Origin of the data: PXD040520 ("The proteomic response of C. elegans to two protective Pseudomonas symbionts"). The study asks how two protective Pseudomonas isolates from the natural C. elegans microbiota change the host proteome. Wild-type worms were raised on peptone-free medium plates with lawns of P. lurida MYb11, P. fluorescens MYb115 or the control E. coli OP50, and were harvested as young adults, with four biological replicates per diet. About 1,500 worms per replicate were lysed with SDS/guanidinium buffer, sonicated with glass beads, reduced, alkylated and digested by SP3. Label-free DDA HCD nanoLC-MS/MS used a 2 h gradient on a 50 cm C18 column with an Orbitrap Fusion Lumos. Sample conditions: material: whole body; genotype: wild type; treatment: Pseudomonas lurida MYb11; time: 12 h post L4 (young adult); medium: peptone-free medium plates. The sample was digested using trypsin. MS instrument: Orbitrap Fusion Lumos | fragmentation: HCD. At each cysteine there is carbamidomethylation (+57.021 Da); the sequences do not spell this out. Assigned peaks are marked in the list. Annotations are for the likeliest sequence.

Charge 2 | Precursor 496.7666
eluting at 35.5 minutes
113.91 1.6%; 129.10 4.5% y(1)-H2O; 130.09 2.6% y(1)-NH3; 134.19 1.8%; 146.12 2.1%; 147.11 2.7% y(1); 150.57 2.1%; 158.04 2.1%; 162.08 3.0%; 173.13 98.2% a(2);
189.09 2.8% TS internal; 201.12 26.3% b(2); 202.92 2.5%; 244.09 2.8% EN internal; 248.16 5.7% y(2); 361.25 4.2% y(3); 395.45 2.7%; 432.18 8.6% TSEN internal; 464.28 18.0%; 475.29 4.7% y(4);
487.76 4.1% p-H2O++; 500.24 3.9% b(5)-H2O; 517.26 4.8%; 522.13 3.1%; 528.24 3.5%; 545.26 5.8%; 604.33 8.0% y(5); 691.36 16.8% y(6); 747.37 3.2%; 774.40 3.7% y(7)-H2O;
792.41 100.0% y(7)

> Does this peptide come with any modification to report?
No, none to report.

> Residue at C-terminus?
K = lysine.

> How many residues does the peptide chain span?
Length: 9 residues.

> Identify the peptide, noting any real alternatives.
#1 TVTSENITK - 0.99

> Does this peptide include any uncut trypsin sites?
Missed cleavages: none.

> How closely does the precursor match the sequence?
Theoretical m/z = 496.7666, thus error = +0.1 ppm.

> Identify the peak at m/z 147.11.
m/z 147.11 is assigned as y(1), that is, the last residue (K), charge 1+.

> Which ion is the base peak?
At m/z 792.41: y(7), corresponding to the last 7 residues (TSENITK), charge 1+.